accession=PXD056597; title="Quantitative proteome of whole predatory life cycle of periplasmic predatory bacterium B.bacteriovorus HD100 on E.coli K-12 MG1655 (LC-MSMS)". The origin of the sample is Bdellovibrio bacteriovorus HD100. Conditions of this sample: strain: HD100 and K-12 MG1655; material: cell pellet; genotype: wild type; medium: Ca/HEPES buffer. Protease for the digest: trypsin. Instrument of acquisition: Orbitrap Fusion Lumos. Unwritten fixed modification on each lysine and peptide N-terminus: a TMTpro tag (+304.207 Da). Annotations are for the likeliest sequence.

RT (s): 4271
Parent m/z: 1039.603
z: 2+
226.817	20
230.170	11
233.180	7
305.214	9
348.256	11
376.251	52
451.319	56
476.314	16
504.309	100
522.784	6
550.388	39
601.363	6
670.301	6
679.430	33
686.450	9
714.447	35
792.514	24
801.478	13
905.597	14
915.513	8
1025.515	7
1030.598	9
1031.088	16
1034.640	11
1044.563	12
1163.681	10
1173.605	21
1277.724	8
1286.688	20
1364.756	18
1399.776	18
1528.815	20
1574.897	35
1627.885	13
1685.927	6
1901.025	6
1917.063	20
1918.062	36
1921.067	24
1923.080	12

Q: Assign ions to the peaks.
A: 451.319 y1, 550.388 y2, 679.430 y3, 792.514 y4, 905.597 y5, 1034.640 y6, 1163.681 y7, 1277.724 y8, 1364.756 y9, 1574.897 y11, 376.251 b1, 504.309 b2, 601.363 b3, 714.447 b4, 801.478 b5, 915.513 b6, 1044.563 b7, 1173.605 b8, 1286.688 b9, 1399.776 b10, 1528.815 b11, 1627.885 b12, 1685.927 y12-NH3, 348.256 a1, 476.314 a2, 686.450 a4, 1030.598 parent-H2O²⁺, 1031.088 parent-NH3²⁺, 670.301 internal PISNEE, 305.214 whole tag

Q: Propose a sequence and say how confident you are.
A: {"AQPISNEELLEVK": "99%"}